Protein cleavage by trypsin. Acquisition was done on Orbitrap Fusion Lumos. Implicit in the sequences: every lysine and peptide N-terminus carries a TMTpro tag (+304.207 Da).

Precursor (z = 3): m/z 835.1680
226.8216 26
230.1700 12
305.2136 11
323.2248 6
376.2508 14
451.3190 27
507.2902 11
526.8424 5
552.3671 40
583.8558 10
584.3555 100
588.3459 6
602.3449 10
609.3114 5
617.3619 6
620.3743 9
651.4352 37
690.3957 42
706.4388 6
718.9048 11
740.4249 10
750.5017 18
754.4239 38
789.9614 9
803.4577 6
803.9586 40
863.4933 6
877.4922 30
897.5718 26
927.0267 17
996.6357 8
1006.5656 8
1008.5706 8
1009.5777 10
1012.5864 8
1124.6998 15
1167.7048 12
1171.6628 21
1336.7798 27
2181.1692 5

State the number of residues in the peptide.
It has 15 residues.

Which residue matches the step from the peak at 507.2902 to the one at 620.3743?
Subtraction gives 113.0841, which matches the residue mass of leucine or isoleucine (L/I) (113.0841).

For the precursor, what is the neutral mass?
The calculation (m/z − 1.00728) × 3 returns 2502.482 Da.

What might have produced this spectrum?
1. AMIKDPDGAVFVVTK (prob. 90%)

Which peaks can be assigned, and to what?
305.2136 is tag ion | 376.2508 is b1 | 451.3190 is y1 | 507.2902 is b2 | 526.8424 is b4²⁺ | 552.3671 is y2 | 584.3555 is b5²⁺ | 620.3743 is b3 | 651.4352 is y3 | 690.3957 is b7²⁺ | 718.9048 is b8²⁺ | 750.5017 is y4 | 754.4239 is b9²⁺ | 803.9586 is b10²⁺ | 877.4922 is b11²⁺ | 897.5718 is y5 | 927.0267 is b12²⁺ | 996.6357 is y6 | 1124.6998 is y8 | 1167.7048 is b5 | 1336.7798 is y10

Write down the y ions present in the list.
y1, y2, y3, y4, y5, y6, y8 and y10.